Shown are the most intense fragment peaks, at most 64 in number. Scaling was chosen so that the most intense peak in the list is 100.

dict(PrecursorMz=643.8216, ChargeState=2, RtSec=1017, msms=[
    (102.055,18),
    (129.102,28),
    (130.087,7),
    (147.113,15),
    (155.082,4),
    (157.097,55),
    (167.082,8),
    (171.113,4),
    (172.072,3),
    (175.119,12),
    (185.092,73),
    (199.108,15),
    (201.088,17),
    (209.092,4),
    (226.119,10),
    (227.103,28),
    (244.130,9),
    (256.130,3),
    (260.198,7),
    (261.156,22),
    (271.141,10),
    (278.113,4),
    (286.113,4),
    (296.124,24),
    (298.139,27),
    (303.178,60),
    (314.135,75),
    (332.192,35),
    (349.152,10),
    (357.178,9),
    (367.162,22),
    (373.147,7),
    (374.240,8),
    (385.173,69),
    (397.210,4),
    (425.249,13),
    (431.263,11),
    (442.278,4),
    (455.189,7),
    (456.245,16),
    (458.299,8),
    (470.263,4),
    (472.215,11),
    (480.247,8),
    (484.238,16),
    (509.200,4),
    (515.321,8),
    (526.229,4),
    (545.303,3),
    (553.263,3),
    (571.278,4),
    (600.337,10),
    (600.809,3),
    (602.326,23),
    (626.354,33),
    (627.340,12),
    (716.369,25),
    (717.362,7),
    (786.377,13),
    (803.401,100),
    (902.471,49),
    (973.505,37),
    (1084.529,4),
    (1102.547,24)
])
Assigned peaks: 102.055 = immonium E | 129.102 = y1-H2O | 130.087 = y1-NH3 | 147.113 = y1 | 157.097 = a2 | 167.082 = b2-H2O | 171.113 = internal AV | 172.072 = internal NG | 185.092 = b2 | 199.108 = internal PE-CO | 201.088 = internal EA | 209.092 = internal PE-H2O | 227.103 = internal PE | 244.130 = y2-NH3 | 261.156 = y2 | 271.141 = internal GNV | 286.113 = internal NGN | 296.124 = b3-H2O | 298.139 = internal PEA | 314.135 = b3 | 332.192 = y3 | 357.178 = a4 | 367.162 = b4-H2O | 373.147 = internal SNGN | 385.173 = b4 | 397.210 = internal PEAV | 431.263 = y4 | 456.245 = a5 | 484.238 = b5 | 545.303 = y5 | 553.263 = b6-H2O | 571.278 = b6 | 602.326 = y6 | 716.369 = y7 | 786.377 = y8-NH3 | 803.401 = y8 | 902.471 = y9 | 973.505 = y10 | 1084.529 = y11-H2O | 1102.547 = y11
Sequence: SPEAVSNGNVANK (very strong)
Theoretical neutral mass: 1285.6262 Da | Mass error: +1.9 ppm | Matched intensity: 78% | Backbone bonds with an ion: 11 of 12 | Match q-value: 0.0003 | Measured neutral mass: 1285.629 Da

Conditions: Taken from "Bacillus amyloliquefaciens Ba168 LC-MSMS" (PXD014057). This sample is of Bacillus amyloliquefaciens origin. Shotgun proteomic profiling of the secreted proteins of the biocontrol strain Bacillus amyloliquefaciens Ba168 to identify antimicrobial proteins active against apple blue mold (Penicillium expansum). A single culture supernatant protein sample was analysed; no comparative groups. The sample: strain: Ba168 (CGMCC 6462); material: culture supernatant proteins; medium: inorganic nitrogen medium (glucose, ammonium sulfate); time: 72 h; extract: ammonium sulfate precipitate, tryptic digest. Peptides were produced with trypsin as the protease. Instrument used: Q Exactive.